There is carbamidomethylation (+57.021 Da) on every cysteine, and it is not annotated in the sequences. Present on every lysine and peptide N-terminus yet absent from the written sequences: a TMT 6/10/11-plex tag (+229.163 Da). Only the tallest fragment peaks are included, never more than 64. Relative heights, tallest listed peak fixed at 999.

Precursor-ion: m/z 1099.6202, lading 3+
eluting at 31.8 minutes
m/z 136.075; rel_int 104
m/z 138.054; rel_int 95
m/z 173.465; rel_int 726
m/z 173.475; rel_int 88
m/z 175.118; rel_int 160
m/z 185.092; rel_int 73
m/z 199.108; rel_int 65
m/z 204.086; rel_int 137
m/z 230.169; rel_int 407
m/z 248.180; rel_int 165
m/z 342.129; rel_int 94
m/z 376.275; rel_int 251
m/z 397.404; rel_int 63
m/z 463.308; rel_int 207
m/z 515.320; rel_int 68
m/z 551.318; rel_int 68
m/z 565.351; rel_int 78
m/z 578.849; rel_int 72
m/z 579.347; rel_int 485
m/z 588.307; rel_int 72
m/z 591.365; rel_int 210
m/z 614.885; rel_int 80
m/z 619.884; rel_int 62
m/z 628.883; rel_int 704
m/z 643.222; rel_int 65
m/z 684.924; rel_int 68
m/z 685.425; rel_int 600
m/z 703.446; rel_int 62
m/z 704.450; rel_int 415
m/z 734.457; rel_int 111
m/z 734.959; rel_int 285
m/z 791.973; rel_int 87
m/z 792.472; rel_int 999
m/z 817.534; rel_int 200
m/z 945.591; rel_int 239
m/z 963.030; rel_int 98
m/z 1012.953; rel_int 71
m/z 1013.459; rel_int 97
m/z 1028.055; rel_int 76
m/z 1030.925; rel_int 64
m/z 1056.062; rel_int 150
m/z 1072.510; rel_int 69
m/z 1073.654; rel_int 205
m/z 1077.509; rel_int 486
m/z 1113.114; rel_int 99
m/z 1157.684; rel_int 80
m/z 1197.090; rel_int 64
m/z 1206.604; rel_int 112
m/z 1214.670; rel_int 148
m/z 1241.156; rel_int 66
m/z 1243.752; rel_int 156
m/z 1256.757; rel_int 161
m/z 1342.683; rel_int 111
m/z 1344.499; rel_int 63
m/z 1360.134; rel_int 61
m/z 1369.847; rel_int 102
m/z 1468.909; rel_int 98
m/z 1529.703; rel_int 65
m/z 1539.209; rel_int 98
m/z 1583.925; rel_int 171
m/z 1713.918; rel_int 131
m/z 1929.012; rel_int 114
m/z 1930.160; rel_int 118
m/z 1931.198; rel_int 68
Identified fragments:
376.275: y1+
463.308: y2+
591.365: y3+
704.450: y4+
817.534: y5+
945.591: y6+
1073.654: y7+
1243.752: y9+
1713.918: y13+
515.320: b5++
1157.684: b6+
579.347: b6++
1256.757: b7+
628.883: b7++
1369.847: b8+
685.425: b8++
1468.909: b9+
734.959: b9++
1583.925: b10+
792.472: b10++
963.030: b13++
1056.062: b15++
619.884: b7-H2O++
342.129: int DPE
230.169: intact tag
Assignment: LKAEEQVLVDPEDEGIQQILQSK [firm, 99%]
Modifications: only the fixed ones
Error: -2.9 ppm
Intensity explained: 59%
Bond coverage: 16 of 22
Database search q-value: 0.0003
Species: Chaetomium thermophilum
Neutral mass: 3295.839 Da
Order not fixed by the main ion series: L1-E5, P11-D13

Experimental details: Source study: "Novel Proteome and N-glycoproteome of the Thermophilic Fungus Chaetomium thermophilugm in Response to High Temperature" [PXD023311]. Sample from Thermochaetoides thermophila. The sample: strain: CGMCC 3.17990; material: mycelium; medium: CCM medium; time: 3 days growth; temperature: 30, 50 and 55 °C mixed in one TMT set; fraction: 13. Protease used: trypsin. Fragment spectra were generated by HCD and measured on Q Exactive Plus.